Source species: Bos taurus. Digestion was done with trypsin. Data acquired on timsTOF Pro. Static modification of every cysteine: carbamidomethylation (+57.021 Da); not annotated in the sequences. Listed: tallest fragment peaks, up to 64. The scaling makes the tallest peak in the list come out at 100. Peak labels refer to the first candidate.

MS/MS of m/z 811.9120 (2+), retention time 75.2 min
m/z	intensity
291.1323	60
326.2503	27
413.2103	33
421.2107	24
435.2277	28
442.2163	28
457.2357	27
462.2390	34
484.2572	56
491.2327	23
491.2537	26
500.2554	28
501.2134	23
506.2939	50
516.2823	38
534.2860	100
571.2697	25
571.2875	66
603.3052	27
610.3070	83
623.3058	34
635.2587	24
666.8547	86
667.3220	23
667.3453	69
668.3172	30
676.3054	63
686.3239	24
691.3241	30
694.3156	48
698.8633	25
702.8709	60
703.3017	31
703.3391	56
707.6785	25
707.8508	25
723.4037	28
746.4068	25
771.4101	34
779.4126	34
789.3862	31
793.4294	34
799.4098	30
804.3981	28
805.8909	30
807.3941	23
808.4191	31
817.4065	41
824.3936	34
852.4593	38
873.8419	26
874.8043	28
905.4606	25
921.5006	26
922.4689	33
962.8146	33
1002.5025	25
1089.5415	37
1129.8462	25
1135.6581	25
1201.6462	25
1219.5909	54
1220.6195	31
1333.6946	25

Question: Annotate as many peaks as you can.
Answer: 291.1323 (y3 +ASN), 703.3391 (y7), 1002.5025 (y9 +WI), 1089.5415 (y10 +S), 421.2107 (b4), 534.2860 (b5 +I), 807.3941 (b7 +SW), 1219.5909 (b11), 457.2357 (y5-H2O), 571.2875 (y6-H2O), 686.3239 (y7-NH3), 799.4098 (y8-NH3), 516.2823 (b5-H2O), 603.3052 (b6-H2O), 789.3862 (b7-H2O), 779.4126 (a7), 435.2277 (internal SAYI)

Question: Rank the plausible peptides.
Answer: VSAYISWINNAIASN
Probability: 0.99

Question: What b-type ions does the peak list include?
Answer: b4, b5, b7 and b11.

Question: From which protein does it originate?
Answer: Chymotrypsin-like elastase family member 1 (CELA1, Q28153), residues 252 to 266.